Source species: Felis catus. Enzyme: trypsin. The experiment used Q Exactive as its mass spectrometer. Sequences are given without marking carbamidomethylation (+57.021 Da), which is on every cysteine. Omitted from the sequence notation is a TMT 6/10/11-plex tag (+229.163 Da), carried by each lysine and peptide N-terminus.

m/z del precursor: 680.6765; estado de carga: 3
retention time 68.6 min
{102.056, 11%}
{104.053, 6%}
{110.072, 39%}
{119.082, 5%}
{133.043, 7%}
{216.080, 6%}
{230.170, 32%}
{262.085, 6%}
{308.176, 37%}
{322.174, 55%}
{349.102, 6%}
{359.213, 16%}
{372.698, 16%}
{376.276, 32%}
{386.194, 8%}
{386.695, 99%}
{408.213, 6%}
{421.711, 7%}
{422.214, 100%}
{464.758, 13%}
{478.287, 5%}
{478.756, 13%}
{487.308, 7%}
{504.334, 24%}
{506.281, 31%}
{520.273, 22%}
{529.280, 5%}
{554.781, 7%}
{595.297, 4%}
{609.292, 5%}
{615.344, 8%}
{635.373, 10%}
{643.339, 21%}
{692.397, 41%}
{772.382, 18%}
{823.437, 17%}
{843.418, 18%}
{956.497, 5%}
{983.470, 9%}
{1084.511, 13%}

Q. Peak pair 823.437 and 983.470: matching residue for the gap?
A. The observed gap, 160.033, agrees with the residue mass of cysteine (C) with carbamidomethylation, 160.031.

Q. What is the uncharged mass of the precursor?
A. It comes to 2039.008 Da, via (m/z − 1.00728) × 3.

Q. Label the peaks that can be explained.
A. 376.276: y1 +K | 504.334: y2 +Q | 635.373: y3 +M | 692.397: y4 +G | 823.437: y5 +M | 983.470: y6 +C | 1084.511: y7 +T | 359.213: b1 +E | 506.281: b2 +F | 643.339: b3 +H | 322.174: b3²⁺ | 772.382: b4 +E | 386.695: b4²⁺ | 843.418: b5 +A | 422.214: b5²⁺ | 956.497: b6 +I | 478.756: b6²⁺ | 529.280: b7²⁺ +T | 609.292: b8²⁺ +C | 487.308: y2-NH3 | 520.273: b7-H2O²⁺ | 478.287: a2 | 615.344: a3 | 262.085: internal TC | 349.102: internal CMG | 102.056: imm(E) | 104.053: imm(M) | 110.072: imm(H) | 133.043: imm(C(cam)) | 230.170: cleaved tag

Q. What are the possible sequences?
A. EFHEAITCMGMQK
Estimated confidence: very high, 99%

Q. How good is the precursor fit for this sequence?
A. The m/z calculates to 680.6754, so the error is +1.6 ppm.

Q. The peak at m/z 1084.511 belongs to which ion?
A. m/z 1084.511 is labelled y7, which refers to the last 7 residues (TCMGMQK), charge 1+.

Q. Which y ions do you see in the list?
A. y1, y2, y3, y4, y5, y6 and y7.

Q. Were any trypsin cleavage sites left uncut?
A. There are none.